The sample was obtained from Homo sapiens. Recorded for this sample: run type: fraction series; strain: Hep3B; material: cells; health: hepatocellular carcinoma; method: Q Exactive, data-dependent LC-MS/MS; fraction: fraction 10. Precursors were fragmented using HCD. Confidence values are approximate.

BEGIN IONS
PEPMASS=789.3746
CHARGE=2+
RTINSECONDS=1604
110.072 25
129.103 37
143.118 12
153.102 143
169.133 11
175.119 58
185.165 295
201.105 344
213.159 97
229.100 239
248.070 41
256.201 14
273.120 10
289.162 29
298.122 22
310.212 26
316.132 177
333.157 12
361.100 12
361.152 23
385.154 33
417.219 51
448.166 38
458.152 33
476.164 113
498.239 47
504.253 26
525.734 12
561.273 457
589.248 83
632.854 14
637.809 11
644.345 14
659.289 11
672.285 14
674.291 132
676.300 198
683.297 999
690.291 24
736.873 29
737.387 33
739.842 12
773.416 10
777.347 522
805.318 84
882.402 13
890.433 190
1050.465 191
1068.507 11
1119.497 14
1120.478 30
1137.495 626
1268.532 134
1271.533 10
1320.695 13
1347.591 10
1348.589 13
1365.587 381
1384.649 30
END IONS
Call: VIPMSC[+57.0215]ITN[+0.9840]GSGANR
Certainty: secure, 99%
Modifications: carbamidomethylation on C6 and deamidation on N9
Elemental formula: C63H108N20O23S2
Mass error: +0.6 ppm
Matched intensity: 88%
Protein: Echinoderm microtubule-associated protein-like 4 (EML4, Q9HC35)
Observed mass: 1576.735 Da
Order not shown by the fragments: G12-A13
Fragment annotation:
* 175.119 = y1
* 185.165 = a2
* 201.105 = PM-CO internal
* 213.159 = b2
* 229.100 = PM internal
* 248.070 = SC[+57.0215] internal
* 273.120 = GSGA internal
* 289.162 = y2
* 298.122 = PMS-H2O internal
* 310.212 = b3
* 316.132 = PMS internal
* 361.152 = SC[+57.0215]I internal
* 417.219 = y4
* 476.164 = PMSC[+57.0215] internal
* 504.253 = y5
* 525.734 = y10^2
* 561.273 = y6
* 589.248 = PMSC[+57.0215]I internal
* 674.291 = y13-H2O^2
* 676.300 = y7
* 683.297 = y13^2
* 690.291 = PMSC[+57.0215]IT internal
* 739.842 = y14^2
* 777.347 = y8
* 890.433 = y9
* 1050.465 = y10
* 1137.495 = y11
* 1268.532 = y12
* 1365.587 = y13